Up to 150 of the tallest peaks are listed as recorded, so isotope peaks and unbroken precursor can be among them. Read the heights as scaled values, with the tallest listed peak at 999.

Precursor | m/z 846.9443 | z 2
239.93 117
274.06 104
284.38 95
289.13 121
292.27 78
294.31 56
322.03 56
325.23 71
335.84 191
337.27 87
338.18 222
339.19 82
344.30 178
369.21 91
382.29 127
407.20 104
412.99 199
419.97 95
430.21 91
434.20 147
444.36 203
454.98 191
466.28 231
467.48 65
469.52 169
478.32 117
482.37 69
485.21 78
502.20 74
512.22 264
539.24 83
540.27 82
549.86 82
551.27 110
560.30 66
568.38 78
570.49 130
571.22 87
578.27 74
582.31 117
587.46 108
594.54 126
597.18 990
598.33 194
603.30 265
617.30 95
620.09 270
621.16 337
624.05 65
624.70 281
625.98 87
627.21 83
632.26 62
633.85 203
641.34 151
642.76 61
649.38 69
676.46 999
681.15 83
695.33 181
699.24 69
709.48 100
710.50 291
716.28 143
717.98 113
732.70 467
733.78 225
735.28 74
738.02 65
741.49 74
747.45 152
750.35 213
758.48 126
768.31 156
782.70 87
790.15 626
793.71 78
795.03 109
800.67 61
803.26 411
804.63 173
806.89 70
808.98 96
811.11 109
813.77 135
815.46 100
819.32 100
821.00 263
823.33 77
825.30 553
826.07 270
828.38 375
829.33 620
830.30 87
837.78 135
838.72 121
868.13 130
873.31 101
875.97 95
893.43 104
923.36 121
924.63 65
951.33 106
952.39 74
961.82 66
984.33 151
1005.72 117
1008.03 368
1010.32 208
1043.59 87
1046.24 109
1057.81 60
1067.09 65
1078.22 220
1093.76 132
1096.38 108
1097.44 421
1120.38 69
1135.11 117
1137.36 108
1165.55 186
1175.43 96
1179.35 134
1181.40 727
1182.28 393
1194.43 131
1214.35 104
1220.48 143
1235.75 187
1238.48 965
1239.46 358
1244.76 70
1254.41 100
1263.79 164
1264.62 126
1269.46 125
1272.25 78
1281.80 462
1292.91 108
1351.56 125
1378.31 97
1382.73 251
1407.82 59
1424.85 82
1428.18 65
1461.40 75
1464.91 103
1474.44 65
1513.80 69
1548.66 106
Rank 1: DLLLGPC[Carbamidomethyl]VDLPMTSR[Label:13C(6)] (very strong)
Elemental formula: C66[13C]6H123N19O23S2
Theoretical neutral mass: 1691.8682 Da
Intensity explained: 26%
Cleavages seen: 7 of 14
From protein: Rho guanine nucleotide exchange factor 2 (Arhgef2, Q60875)
Organism: Mus musculus
Residues whose order the peaks leave open: D1-L2, P6-V8, D9-L10, P11-M12, T13-R15
Fragment matches: 369.21: y3, 512.22: b5, 597.18: y5, 598.33: y5 isotope, 676.46: y12^2, 732.70: y13^2, 825.30: y7, 837.78: parent-H2O^2, 1096.38: b10, 1181.40: y10, 1182.28: y10 isotope, 1220.48: y11-H2O, 1238.48: y11, 1239.46: y11 isotope, 1351.56: y12

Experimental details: Sample species: Mus musculus. The sample: strain: TtT/GF; material: cultured cells; silac mix: vehicle (light) and SB431542 TGFβ receptor I inhibitor (heavy); fraction: fraction 1. The digest was prepared with trypsin. Instrument: LTQ Orbitrap. The fragment scans are low resolution (about ±0.5 m/z).